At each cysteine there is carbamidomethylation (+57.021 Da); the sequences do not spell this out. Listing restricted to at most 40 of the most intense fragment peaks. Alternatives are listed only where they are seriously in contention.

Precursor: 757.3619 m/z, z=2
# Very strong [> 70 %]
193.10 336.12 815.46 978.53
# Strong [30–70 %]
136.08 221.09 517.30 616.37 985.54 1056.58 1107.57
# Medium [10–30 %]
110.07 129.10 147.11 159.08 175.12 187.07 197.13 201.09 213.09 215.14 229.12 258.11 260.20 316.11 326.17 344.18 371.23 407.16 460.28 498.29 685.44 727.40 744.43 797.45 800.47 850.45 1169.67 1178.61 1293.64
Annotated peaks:
147.11  y1
260.20  y2
460.28  y4
517.30  y5
616.37  y6
744.43  y7
815.46  y8
978.53  y9
1107.57  y10
1178.61  y11
1293.64  y12
221.09  b2
336.12  b3
407.16  b4
129.10  y1-18
371.23  y3-18
727.40  y7-17
193.10  a2
159.08  int. DA-28
187.07  int. DA
201.09  int. AE
258.11  int. GAE
316.11  int. DAE
136.08  Imm-Y
Proposed peptides: {"GYDAEYAQVGAELK": 0.99}
PTMs: none
Chemical formula: C67H100N16O24
Calculated monoisotopic mass: 1512.7096 Da
Precursor error: -0.3 ppm
From protein: Calcineurin-like phosphoesterase (SRIMR7_00745, A0ABY3YSV6)
Species: Streptomyces rimosus
Observed mass: 1512.709 Da

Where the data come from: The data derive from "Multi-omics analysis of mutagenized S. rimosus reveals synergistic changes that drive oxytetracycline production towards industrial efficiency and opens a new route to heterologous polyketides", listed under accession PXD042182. This one is from Streptomyces rimosus subsp. rimosus. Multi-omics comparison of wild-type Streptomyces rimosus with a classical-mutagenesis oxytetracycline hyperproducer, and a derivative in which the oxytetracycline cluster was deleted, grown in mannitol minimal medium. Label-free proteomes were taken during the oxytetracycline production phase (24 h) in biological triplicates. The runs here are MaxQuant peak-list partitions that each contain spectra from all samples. Conditions of this sample: material: cells. Digested with trypsin. MS/MS acquired on Q Exactive HF. Charge deconvolution was applied to those fragments whose charge was readable.